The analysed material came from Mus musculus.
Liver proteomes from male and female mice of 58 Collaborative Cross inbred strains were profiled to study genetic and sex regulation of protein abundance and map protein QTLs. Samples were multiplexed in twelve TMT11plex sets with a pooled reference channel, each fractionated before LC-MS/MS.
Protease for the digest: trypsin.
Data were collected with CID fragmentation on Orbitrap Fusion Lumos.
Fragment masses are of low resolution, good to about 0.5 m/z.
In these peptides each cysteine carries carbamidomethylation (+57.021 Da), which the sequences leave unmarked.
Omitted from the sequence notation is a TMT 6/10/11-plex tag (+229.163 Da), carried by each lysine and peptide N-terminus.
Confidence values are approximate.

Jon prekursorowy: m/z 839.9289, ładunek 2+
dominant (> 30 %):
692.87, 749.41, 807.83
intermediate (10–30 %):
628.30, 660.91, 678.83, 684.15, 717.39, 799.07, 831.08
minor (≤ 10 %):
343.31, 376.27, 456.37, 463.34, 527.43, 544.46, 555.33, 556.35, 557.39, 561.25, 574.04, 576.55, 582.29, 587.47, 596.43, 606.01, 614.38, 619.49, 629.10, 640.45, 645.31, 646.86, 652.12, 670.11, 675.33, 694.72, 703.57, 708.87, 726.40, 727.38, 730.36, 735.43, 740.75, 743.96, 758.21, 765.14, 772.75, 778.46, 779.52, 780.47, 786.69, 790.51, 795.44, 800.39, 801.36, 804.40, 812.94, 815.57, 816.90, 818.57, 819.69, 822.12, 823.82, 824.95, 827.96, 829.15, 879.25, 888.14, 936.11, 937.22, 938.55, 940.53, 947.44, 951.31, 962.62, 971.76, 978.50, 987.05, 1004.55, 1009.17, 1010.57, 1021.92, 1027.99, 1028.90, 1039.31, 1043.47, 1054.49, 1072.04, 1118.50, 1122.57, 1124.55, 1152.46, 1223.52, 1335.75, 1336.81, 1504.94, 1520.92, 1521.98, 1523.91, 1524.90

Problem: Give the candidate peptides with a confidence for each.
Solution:
- ILALCM[Oxidation]GNHELY (confidence 99%)

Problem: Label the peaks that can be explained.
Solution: 561.25 y4 | 675.33 y5 | 1039.31 y8 | 1152.46 y9 | 1223.52 y10 | 343.31 b1 | 456.37 b2 | 527.43 b3 | 640.45 b4 | 800.39 b5 | 947.44 b6 | 1004.55 b7 | 1118.50 b8 | 628.30 b9^2 | 692.87 b10^2 | 749.41 b11^2 | 831.08 prec-H2O^2